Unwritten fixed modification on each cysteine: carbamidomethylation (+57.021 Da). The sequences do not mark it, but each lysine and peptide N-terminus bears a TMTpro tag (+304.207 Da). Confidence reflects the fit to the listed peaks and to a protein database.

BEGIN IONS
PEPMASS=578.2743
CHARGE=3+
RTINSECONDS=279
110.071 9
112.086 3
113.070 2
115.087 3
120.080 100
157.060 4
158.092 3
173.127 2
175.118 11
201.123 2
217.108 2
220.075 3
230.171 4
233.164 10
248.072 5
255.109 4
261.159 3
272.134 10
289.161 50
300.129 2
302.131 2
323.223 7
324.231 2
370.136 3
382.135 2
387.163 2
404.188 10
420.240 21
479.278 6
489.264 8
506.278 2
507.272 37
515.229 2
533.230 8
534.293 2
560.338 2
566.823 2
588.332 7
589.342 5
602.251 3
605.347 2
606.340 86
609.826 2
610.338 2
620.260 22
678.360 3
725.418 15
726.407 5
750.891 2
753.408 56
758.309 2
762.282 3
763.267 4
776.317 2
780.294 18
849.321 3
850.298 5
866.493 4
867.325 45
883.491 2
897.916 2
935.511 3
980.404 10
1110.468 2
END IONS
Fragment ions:
175.118 → y1
289.161 → y2
404.188 → y3
533.230 → y4
620.260 → y5
780.294 → y6
867.325 → y7
980.404 → y8
420.240 → b1
507.272 → b2
606.340 → b3
753.408 → b4
866.493 → b5
158.092 → y1-NH3
272.134 → y2-NH3
387.163 → y3-NH3
602.251 → y5-H2O
762.282 → y6-H2O
763.267 → y6-NH3
382.135 → y6-NH3++
849.321 → y7-H2O
850.298 → y7-NH3
489.264 → b2-H2O
588.332 → b3-H2O
935.511 → b6-H2O
479.278 → a2
725.418 → a4
173.127 → internal LS-CO
201.123 → internal LS
233.164 → internal FL-CO
261.159 → internal FL
112.086 → immonium R-NH3
120.080 → immonium F
Ranked matches:
1) DSVFLSCSEDNR (near certain)
Formula: C65[13C]7H114N18[15N]2O27S; Monoisotopic mass: 1731.8059 Da; Error: -2.8 ppm; Backbone bonds with an ion: 11 of 11; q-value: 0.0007; Protein match: Methylosome protein WDR77 (WDR77, Q9BQA1); Measured neutral mass: 1731.801 Da; Residues the ladder does not order: none

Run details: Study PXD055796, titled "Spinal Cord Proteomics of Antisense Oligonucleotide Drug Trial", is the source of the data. Sampled organism(s): Homo sapiens. The proteins had been digested by trypsin. Fragmentation by HCD; spectra measured on Orbitrap Astral.